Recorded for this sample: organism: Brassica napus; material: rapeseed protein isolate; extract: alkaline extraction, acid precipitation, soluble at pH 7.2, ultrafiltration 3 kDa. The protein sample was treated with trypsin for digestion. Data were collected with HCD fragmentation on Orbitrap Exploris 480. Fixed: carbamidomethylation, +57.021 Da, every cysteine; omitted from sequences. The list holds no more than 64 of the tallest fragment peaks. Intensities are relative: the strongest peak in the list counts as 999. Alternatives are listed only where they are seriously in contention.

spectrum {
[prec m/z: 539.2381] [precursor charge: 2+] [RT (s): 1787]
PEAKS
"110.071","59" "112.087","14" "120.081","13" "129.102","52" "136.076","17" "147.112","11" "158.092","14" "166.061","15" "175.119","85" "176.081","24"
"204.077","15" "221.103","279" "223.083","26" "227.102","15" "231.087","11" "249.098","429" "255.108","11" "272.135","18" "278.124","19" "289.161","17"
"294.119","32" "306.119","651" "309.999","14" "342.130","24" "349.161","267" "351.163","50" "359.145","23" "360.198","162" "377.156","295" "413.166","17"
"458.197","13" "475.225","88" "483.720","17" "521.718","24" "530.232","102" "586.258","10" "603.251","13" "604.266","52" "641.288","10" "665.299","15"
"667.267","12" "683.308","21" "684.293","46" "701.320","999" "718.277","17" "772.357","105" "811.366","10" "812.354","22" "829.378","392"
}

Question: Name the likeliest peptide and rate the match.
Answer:
#1 (pyro)-QHGAPEDANR: near certain, 99%

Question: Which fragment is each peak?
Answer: 110.071 = imm H | 112.087 = imm R-NH3 | 158.092 = y1-NH3 | 175.119 = y1 | 221.103 = a2 | 227.102 = int(PE) | 231.087 = b2-H2O | 249.098 = b2 | 272.135 = y2-NH3 | 278.124 = a3 | 289.161 = y2 | 306.119 = b3 | 342.130 = int(PED) | 349.161 = a4 | 351.163 = y6++ | 359.145 = b4-H2O | 360.198 = y3 | 377.156 = b4 | 413.166 = int(APED) | 458.197 = y4-NH3 | 475.225 = y4 | 483.720 = y9++ | 530.232 = prec-H2O++ | 586.258 = y5-H2O | 603.251 = b6 | 604.266 = y5 | 683.308 = y6-H2O | 684.293 = y6-NH3 | 701.320 = y6 | 718.277 = b7 | 772.357 = y7 | 811.366 = y8-H2O | 812.354 = y8-NH3 | 829.378 = y8

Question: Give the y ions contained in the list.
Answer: y1, y2, y3, y4, y5, y6, y7, y8 and y9.

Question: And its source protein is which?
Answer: superoxide dismutase (HID58_021079, A0ABQ8CVC3, Brassica napus), residues 71 to 80 (other genes whose proteins hold it: 3).

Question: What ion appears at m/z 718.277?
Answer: The peak at m/z 718.277 is b7: the first 7 residues (QHGAPED), charge 1+.